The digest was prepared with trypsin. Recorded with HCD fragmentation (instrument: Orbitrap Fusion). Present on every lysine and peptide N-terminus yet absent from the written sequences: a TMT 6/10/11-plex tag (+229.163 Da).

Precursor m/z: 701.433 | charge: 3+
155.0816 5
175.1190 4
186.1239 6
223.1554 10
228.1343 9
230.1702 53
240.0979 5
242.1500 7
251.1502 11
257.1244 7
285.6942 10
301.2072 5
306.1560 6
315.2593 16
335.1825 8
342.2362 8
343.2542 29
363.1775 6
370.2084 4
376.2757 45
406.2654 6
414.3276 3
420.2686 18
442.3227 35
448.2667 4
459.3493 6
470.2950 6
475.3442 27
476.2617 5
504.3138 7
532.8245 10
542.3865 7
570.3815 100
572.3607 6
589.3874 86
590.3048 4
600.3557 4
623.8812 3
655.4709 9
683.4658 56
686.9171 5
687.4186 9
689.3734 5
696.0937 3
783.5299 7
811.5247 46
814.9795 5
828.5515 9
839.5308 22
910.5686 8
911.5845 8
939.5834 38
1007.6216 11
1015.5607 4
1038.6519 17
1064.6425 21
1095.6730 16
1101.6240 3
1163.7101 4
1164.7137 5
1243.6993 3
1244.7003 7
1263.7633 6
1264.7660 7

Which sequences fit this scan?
{"IVQIQQVGPAHLNVK": "99%"}

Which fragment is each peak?
y1: 376.2757
y2: 475.3442
y3: 589.3874
y5: 839.5308
y5^2+: 420.2686
y6: 910.5686
y7: 1007.6216
y7^2+: 504.3138
y8: 1064.6425
y8^2+: 532.8245
y9: 1163.7101
b1: 343.2542
b2: 442.3227
b3: 570.3815
b4: 683.4658
b5: 811.5247
b6: 939.5834
b7: 1038.6519
b8: 1095.6730
b10: 1263.7633
y3-NH3: 572.3607
a1: 315.2593
a2: 414.3276
a3: 542.3865
a4: 655.4709
a5: 783.5299
a6: 911.5845
GP internal: 155.0816
HL-CO internal: 223.1554
VQ internal: 228.1343
QI internal: 242.1500
HL internal: 251.1502
QQ internal: 257.1244
PAH internal: 306.1560
GPAH internal: 363.1775
QIQ internal: 370.2084
cleaved tag: 230.1702
y9 isotope: 1164.7137
b10 isotope: 1264.7660

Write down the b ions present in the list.
b1, b2, b3, b4, b5, b6, b7, b8 and b10.

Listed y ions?
y1, y2, y3, y5, y6, y7, y8 and y9.